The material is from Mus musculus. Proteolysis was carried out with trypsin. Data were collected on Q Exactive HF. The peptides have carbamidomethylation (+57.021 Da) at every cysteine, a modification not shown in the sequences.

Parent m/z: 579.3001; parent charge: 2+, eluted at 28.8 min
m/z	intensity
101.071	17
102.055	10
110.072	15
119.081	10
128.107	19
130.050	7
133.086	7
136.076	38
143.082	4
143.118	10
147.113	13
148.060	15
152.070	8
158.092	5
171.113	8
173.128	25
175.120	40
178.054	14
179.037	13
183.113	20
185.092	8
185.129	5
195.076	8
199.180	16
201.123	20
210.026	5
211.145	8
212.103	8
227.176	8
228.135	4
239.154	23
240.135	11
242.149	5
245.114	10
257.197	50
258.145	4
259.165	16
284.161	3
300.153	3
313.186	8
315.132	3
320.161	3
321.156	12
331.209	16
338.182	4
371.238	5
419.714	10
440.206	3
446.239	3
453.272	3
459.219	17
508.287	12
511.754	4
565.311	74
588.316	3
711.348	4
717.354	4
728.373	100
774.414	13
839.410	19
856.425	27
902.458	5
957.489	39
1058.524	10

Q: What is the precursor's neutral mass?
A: M = (m/z − 1.00728) × 2 = 1156.586 Da.

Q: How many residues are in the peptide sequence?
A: Length: 10 residues.

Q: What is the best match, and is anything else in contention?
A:
- VTTQYGGLYR | 99%

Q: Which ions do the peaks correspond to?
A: immonium Q = 101.07; immonium Y = 136.08; int. GL-CO = 143.12; y1-NH3 = 158.09; int. GL = 171.11; a2 = 173.13; y1 = 175.12; b2-H2O = 183.11; b2 = 201.12; int. GGL = 228.14; b3-H2O = 284.16; y2-NH3 = 321.16; y2 = 338.18; y4 = 508.29; y5 = 565.31; y6-NH3 = 711.35; y6 = 728.37; y7-NH3 = 839.41; y7 = 856.43; y8 = 957.49; y9 = 1058.52

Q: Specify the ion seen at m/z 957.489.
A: m/z: 957.489 | Ion: y8 | Description: the last 8 residues (TQYGGLYR), charge 1+

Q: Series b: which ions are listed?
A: b2.

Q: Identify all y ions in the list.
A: y1, y2, y4, y5, y6, y7, y8 and y9.

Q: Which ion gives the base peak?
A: It is y6 at m/z 728.373: the last 6 residues (YGGLYR), charge 1+.